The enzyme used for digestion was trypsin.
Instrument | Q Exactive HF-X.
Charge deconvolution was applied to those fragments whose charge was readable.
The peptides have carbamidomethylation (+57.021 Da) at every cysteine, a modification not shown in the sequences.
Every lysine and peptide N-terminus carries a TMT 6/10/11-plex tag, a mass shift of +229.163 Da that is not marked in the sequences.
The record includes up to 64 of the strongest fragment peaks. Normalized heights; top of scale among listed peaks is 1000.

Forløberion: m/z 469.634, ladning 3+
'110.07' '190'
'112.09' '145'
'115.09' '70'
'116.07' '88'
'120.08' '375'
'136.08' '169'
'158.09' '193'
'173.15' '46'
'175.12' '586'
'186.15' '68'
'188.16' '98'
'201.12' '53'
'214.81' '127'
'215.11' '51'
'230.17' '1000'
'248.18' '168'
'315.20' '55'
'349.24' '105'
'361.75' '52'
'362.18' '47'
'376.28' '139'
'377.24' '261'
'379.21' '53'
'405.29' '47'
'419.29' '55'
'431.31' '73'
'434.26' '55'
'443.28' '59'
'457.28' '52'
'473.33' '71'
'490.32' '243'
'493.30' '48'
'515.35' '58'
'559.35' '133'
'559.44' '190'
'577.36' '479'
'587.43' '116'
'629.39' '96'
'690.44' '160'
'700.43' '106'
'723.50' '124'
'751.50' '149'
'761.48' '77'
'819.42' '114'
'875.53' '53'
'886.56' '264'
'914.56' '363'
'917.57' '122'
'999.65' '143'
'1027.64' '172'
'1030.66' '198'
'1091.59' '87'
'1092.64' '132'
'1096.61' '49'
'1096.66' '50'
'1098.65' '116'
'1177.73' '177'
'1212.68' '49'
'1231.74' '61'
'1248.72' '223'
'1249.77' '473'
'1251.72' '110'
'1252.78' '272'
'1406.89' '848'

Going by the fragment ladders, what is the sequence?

The precursor at m/z 469.634, charge 3+, has a neutral mass of 1405.880 Da.

Here is the y series, read from the C-terminus and starting from water plus a proton (19.018):
y1 175.12: +156.10 = R
y 917.57: +742.45 = an open gap
y 1030.66: +113.09 = L/I
The whole peptide (MH+) lies 376.23 above the last y ion, matching F with the terminal +229.16

Beginning at a proton (1.007), read the b ions from the N-terminus:
b1 377.24: +376.23 = F with the terminal +229.16
b2 490.32: +113.08 = L/I
b3 577.36: +87.04 = S
b4 690.44: +113.08 = L/I
b5 761.48: +71.04 = A
Whole peptide (MH+, less water) minus the last b ion: 627.40 = an open gap

Between the cleavages of b 761.48 and y 175.12, by the precursor mass: 471.29 = possibly K(+229.16) + N

Combined: FLSLA{471.29}R. These steps give only the mass of each gap. Any L could be I.

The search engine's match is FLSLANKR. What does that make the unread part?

Gap 471.29 -> NK[TMT6plex] (471.301)
Calculated mass 1405.881 Da; observed 1405.880 Da.

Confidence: 0.99
Fragment matches:
112.09: immonium R-NH3
120.08: immonium F
158.09: y1-NH3+
175.12: y1+
230.17: tag ion
315.20: y3-NH3++
349.24: a1+
377.24: b1+
490.32: b2+
515.35: y2-NH3+
559.35: b3-H2O+
577.36: b3+
629.39: y3-NH3+
690.44: b4+
700.43: y4-NH3+
761.48: b5+
917.57: y6+
1030.66: y7+
1406.89: precursor+